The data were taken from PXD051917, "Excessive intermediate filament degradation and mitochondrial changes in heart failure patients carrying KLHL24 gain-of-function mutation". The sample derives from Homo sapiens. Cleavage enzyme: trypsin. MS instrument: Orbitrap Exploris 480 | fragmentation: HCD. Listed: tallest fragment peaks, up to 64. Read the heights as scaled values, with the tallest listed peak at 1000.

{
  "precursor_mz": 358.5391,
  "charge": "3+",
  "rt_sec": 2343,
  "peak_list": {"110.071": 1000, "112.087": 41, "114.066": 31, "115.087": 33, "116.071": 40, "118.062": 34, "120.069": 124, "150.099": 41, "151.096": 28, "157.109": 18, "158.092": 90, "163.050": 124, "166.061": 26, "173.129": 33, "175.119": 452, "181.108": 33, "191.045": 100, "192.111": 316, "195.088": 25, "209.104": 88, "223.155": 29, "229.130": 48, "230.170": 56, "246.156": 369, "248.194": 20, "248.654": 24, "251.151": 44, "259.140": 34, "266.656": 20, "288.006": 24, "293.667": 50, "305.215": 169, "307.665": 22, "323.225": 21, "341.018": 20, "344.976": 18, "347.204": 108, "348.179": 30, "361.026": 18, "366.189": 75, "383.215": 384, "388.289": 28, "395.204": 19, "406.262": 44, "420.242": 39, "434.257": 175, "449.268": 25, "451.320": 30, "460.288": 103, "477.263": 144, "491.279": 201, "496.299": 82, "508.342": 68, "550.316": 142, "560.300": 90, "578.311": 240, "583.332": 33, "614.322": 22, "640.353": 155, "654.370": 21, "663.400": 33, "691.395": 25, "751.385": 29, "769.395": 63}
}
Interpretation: [+304.2071]-EGSLHAR
Confidence: 0.99
Modified residues: a TMTpro tag on the N-terminus | Chemical formula: C39[13C]7H77N13[15N]2O14 | Calculated monoisotopic mass: 1072.5950 Da | Error: +0.4 ppm | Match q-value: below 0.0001 | Precursor neutral mass: 1072.595 Da | Stretches of unproven order: none
Peaks accounted for: 110.071 = imm(H), 175.119 = y1, 383.215 = y3, 246.156 = y2, 192.111 = y3²⁺, 578.311 = b3, 491.279 = b2, 434.257 = b1, 305.215 = whole tag, 640.353 = y6, 550.316 = a3, 158.092 = y1-NH3, 560.300 = b3-H2O, 209.104 = int HA, 496.299 = y4, 366.189 = y3-NH3, 229.130 = y2-NH3, 251.151 = int LH, 406.262 = a1, 112.087 = imm(R-NH3), 583.332 = y5, 663.400 = a4, 181.108 = int HA-CO, 223.155 = int LH-CO, 691.395 = b4, 248.654 = y4²⁺, 395.204 = int GSLH, 157.109 = y1-H2O